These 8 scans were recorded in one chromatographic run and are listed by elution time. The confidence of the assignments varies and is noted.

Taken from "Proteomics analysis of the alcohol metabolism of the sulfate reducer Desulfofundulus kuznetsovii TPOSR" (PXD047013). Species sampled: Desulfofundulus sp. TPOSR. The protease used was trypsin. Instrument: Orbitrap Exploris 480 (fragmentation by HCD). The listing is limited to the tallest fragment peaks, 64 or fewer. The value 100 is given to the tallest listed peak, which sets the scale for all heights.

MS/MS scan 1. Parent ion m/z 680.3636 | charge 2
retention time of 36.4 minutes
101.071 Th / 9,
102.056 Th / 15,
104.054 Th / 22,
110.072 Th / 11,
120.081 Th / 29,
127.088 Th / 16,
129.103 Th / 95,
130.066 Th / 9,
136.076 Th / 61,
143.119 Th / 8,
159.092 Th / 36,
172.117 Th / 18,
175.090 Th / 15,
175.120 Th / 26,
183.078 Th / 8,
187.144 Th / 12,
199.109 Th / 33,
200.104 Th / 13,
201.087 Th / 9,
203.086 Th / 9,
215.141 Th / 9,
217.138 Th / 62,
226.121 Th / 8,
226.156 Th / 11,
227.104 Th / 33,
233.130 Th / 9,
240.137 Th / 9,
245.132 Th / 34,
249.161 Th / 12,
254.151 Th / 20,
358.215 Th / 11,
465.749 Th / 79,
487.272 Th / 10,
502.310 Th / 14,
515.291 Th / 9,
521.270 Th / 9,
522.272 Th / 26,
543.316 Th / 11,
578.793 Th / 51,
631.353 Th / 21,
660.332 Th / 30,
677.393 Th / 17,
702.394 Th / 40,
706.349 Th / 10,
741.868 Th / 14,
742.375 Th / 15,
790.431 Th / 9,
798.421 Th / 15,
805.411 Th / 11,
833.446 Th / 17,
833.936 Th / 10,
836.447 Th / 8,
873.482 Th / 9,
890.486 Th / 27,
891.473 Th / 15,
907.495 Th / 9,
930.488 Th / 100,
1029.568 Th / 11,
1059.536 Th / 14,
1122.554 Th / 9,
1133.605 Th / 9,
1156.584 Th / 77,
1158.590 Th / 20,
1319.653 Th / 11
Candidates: not identified
Part of the spectrum fits: MLLEKTIAEVGTLYPEPMAEAQKR/4 at m/z 680.36, with y1+ (175.120), b2+ (245.132), b3+ (358.215), y4+ (502.310), y5+ (631.353), y6+ (702.394), y8+ (930.488), b9+ (1029.568), y10+ (1156.584)

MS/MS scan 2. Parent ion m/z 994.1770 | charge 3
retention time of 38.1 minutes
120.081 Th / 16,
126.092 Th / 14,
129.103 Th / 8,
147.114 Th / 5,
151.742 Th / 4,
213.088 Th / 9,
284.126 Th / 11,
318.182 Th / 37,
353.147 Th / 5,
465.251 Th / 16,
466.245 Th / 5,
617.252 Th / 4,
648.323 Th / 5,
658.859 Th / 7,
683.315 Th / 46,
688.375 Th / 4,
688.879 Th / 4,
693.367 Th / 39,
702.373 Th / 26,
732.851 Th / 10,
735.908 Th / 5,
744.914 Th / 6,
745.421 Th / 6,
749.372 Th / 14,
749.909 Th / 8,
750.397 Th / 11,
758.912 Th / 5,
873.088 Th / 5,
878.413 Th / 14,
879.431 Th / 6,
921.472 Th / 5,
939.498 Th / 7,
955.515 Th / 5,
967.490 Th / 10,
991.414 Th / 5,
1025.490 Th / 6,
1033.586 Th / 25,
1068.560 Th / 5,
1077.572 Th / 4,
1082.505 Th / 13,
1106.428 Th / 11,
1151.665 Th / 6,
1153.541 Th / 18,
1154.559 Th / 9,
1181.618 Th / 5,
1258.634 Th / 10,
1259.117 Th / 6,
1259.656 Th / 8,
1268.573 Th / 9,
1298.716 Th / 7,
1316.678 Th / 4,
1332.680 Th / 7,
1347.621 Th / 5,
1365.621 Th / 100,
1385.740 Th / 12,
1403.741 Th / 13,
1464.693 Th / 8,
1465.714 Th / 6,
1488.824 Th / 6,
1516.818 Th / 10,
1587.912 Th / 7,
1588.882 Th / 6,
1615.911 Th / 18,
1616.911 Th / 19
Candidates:
1) FK(ac)FPIRTTPEGSIVPDAGFETGTDDLK, highly likely, 95%
PTMs: acetylation on K2
Share of listed intensity explained: 72%
Labelled peaks: immonium F (120.081), immonium K(ac)-NH3 (126.092), y1-H2O+ (129.103), y1+ (147.114), internal-PD (213.088), internal-PEG (284.126), b2+ (318.182), b3+ (465.251), y6+ (648.323), b11++ (658.859), y13++ (683.315), b12-H2O++ (693.367), b12++ (702.373), y14++ (732.851), y7+ (749.372), b13-H2O++ (749.909), b13-NH3++ (750.397), b13++ (758.912), y8+ (878.413), y9+ (1025.490), b8+ (1033.586), y10+ (1082.505), y11+ (1153.541), y24++ (1258.634), y12+ (1268.573), y13-H2O+ (1347.621), y13+ (1365.621), b12-H2O+ (1385.740), b12+ (1403.741), y14+ (1464.693), a13+ (1488.824), b13+ (1516.818)

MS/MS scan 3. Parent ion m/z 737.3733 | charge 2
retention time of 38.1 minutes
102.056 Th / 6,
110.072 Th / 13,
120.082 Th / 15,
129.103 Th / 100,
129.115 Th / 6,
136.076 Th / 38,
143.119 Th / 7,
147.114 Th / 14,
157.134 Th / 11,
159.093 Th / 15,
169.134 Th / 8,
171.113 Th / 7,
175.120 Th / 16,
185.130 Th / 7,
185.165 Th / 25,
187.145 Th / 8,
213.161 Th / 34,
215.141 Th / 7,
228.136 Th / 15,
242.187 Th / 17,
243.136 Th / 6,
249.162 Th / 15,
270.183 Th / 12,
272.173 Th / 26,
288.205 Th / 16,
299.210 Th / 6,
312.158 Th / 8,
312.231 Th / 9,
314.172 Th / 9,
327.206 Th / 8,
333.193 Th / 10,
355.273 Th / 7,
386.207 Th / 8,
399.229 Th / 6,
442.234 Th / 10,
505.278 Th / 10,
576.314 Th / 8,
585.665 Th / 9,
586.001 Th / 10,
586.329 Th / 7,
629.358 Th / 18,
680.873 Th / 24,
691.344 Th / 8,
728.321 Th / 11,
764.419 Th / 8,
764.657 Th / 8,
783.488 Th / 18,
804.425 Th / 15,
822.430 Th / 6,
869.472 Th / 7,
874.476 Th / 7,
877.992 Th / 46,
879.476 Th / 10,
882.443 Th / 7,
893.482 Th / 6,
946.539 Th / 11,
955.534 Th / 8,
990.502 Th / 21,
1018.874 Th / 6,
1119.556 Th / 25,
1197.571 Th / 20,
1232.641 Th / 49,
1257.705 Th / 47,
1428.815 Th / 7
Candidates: no confident match

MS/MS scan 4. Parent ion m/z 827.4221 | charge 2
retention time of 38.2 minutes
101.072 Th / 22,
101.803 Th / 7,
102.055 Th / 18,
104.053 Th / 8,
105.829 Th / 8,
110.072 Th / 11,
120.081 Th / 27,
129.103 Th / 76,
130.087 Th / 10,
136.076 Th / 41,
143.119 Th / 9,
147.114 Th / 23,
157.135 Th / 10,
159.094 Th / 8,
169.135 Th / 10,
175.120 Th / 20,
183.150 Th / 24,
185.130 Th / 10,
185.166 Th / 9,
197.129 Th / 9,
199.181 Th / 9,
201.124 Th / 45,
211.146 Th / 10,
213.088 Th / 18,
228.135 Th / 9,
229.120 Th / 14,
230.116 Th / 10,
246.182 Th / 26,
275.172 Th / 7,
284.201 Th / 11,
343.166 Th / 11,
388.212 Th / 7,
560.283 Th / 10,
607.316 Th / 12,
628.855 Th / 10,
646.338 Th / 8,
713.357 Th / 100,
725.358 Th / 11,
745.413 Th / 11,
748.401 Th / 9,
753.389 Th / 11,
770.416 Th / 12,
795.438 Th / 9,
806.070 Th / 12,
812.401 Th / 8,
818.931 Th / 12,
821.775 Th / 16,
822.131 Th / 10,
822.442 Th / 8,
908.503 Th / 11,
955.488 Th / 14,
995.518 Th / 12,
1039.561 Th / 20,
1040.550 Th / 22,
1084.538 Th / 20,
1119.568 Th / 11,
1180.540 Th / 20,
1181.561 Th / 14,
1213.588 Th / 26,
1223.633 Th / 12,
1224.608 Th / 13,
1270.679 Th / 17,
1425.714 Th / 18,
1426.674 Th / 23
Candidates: unassigned

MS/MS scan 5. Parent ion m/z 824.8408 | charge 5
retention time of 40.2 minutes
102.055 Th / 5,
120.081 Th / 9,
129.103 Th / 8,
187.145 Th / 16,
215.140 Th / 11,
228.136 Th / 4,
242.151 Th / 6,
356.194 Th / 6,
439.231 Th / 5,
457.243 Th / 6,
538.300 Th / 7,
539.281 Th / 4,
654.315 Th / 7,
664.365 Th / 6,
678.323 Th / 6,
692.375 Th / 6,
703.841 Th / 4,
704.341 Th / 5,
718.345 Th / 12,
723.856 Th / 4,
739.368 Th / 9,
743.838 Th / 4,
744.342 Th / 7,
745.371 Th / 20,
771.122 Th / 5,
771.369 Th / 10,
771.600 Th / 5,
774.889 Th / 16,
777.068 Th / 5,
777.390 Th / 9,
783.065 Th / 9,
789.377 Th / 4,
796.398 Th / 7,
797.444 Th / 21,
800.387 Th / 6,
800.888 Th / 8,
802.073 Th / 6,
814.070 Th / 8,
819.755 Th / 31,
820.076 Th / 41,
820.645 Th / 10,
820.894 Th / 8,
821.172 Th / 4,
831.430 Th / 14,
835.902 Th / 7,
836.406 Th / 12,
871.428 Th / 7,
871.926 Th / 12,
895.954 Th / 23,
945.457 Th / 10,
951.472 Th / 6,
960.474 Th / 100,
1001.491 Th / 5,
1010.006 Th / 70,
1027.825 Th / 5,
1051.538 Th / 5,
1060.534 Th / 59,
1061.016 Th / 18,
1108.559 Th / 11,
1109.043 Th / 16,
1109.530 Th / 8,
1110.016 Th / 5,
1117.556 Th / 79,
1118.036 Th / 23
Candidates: not identified

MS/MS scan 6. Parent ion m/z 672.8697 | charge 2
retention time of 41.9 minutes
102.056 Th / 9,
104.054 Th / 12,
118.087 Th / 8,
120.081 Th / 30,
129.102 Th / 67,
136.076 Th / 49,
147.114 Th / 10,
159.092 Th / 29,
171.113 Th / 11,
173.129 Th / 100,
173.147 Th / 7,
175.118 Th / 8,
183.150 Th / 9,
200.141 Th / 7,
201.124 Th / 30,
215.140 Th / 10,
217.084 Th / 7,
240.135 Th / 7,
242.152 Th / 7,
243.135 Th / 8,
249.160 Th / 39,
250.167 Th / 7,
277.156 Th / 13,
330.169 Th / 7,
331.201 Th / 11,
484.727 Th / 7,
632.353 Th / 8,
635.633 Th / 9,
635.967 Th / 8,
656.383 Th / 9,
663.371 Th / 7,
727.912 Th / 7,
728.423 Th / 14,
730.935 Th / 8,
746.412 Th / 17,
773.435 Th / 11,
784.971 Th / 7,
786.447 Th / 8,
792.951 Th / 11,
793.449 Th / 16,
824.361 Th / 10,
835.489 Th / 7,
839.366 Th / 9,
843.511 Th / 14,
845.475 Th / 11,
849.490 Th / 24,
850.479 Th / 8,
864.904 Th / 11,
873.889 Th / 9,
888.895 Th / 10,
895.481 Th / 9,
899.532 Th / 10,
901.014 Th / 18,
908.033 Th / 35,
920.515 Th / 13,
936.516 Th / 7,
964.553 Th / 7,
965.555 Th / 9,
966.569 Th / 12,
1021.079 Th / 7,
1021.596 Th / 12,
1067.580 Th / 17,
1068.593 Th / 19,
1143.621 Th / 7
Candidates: no reliable match

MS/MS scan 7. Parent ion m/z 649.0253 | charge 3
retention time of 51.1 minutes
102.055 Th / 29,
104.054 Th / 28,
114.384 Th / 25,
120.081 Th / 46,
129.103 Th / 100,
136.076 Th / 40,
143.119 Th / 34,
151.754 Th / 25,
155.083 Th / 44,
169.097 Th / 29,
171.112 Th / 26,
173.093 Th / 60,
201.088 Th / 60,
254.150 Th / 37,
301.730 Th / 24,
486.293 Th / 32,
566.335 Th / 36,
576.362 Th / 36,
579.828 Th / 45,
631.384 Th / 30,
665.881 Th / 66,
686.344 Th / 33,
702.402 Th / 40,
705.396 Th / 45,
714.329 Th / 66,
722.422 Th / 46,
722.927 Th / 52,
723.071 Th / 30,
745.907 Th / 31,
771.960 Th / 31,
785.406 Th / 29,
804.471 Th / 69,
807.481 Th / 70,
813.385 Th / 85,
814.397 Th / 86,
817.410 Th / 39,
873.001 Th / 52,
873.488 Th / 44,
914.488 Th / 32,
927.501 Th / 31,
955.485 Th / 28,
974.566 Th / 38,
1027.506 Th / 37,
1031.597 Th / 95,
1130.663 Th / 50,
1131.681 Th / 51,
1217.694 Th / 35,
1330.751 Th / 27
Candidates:
1) AEMAVILSSLLDRNWVK, highly likely, 90%
PTMs: none
Share of listed intensity explained: 33%
Labelled peaks: immonium E (102.055), immonium M (104.054), y1-H2O+ (129.103), a2+ (173.093), b2+ (201.088), y11++ (665.881), y5+ (702.402), y12++ (722.422), y12++ isotope (722.927), y13++ (771.960), y14++ (807.481), y15++ (873.001), y10+ (1217.694), y11+ (1330.751)

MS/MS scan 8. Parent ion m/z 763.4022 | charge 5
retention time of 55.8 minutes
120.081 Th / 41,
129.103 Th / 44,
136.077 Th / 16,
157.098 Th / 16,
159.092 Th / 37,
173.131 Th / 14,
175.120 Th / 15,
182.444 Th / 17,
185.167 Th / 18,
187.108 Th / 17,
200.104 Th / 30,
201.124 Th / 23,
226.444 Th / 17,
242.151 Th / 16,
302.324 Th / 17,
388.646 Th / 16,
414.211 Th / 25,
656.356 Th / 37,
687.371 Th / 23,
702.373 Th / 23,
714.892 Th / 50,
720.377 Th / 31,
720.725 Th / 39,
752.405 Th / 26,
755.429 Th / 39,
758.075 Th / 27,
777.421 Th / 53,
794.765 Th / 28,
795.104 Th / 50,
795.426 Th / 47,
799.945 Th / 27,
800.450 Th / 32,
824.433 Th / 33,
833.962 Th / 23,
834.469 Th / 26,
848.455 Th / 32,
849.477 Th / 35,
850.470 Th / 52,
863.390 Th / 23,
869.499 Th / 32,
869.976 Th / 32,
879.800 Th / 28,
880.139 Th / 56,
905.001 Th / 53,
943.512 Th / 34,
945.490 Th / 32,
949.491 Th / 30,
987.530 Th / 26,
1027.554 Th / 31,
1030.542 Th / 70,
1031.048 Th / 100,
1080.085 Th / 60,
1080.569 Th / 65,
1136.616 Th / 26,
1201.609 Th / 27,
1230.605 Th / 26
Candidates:
1) GKEELVVTEEDIAQIVSSWTGIPVKKLAEEETER, highly likely, 90%
PTMs: none
Share of listed intensity explained: 38%
Labelled peaks: immonium W (159.092), y1+ (175.120), b6+ (656.356), y18+++ (687.371), y12++ (714.892), y19+++ (720.377), b7+ (755.429), y20+++ (758.075), y14++ (799.945), y14++ isotope (800.450), y22+++ (824.433), y15++ (850.470), y7+ (863.390), y16++ (943.512), y18++ (1030.542), y18++ isotope (1031.048), y19++ (1080.085), y20++ (1136.616)